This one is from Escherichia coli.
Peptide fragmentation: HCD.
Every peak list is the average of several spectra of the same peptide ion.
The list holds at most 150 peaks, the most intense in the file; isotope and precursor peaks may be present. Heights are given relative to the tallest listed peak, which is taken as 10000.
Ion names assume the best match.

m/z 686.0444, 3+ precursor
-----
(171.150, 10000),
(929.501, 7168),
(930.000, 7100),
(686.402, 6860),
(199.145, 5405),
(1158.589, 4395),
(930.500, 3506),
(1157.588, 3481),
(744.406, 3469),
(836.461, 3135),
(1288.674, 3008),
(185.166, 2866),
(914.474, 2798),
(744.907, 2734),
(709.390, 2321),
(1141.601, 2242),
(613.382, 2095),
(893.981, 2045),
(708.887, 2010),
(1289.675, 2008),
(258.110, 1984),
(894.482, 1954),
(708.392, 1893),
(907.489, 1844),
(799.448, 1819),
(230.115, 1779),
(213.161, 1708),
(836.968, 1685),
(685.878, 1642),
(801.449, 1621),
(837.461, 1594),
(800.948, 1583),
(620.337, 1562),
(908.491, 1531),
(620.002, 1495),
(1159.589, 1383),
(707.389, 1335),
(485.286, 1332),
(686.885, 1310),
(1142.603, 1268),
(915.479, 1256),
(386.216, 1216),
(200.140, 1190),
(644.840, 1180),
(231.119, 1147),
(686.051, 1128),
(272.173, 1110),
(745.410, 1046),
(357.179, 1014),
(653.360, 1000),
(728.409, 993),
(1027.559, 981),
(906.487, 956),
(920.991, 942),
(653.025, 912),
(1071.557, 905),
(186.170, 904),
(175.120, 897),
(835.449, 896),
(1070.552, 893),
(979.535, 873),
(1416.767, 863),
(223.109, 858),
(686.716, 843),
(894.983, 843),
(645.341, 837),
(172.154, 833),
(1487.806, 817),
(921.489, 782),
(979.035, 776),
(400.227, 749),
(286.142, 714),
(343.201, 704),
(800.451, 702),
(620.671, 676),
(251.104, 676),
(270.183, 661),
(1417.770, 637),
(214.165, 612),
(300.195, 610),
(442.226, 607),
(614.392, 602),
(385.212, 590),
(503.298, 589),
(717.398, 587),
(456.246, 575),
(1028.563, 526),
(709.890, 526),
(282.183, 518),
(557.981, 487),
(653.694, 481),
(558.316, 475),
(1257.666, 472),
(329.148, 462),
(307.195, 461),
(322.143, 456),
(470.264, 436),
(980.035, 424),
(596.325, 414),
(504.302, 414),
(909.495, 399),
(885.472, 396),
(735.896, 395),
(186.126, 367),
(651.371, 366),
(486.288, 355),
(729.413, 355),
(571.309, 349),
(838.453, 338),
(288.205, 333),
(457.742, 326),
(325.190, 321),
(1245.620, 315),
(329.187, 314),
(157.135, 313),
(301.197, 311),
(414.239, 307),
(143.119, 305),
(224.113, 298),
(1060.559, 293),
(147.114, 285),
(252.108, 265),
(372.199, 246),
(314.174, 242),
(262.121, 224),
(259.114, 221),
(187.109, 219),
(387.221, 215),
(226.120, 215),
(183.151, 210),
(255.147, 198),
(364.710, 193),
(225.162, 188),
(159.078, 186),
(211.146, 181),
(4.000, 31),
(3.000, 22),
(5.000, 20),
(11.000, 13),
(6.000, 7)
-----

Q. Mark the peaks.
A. 171.150 a2, 172.154 a2 isotope, 175.120 y1, 199.145 b2, 200.140 internal-AK, 255.147 y2-NH3, 258.110 internal-ADA, 259.114 internal-ADA isotope, 262.121 internal-FN, 270.183 b3, 272.173 y2, 286.142 internal-VAD, 307.195 y5^2, 343.201 internal-DKV, 357.179 internal-VADA, 364.710 y6^2, 385.212 b4, 386.216 y3, 387.221 y3 isotope, 400.227 y7^2, 414.239 internal-ADKV, 456.246 b5, 457.742 y8^2, 485.286 y4, 486.288 y4 isotope, 503.298 internal-KFNI, 504.302 internal-KFNI isotope, 571.309 y10^2, 596.325 y16^3, 613.382 y5, 614.392 y5 isotope, 620.002 y17^3, 620.337 y17^3 isotope, 620.671 y17^3 2nd isotope, 644.840 y11^2, 645.341 y11^2 isotope, 653.025 y18^3, 653.360 y18^3 isotope, 653.694 y18^3 2nd isotope, 686.051 p^3, 708.887 y12^2, 709.390 y12^2 isotope, 709.890 y12^2 2nd isotope, 728.409 y6, 729.413 y6 isotope, 735.896 y13-NH3^2, 744.406 y13^2, 744.907 y13^2 isotope, 745.410 y13^2 2nd isotope, 799.448 y7, 800.451 y7 isotope, 800.948 y14^2, 801.449 y14^2 isotope, 836.461 y15^2, 836.968 y15^2 isotope, 837.461 y15^2 2nd isotope, 885.472 y16-NH3^2, 893.981 y16^2, 894.482 y16^2 isotope, 894.983 y16^2 2nd isotope, 914.474 y8, 915.479 y8 isotope, 920.991 y17-NH3^2, 921.489 y17-NH3^2 isotope, 929.501 y17^2, 930.000 y17^2 isotope, 930.500 y17^2 2nd isotope, 979.035 y18^2, 979.535 y18^2 isotope, 980.035 y18^2 2nd isotope, 1027.559 y9, 1028.563 p^2, 1141.601 y10, 1142.603 y10 isotope, 1288.674 y11, 1289.675 y11 isotope, 1416.767 y12, 1417.770 y12 isotope, 1487.806 y13

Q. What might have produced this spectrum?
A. {"VVADAIAKFNIDADKVNPR": "99%"}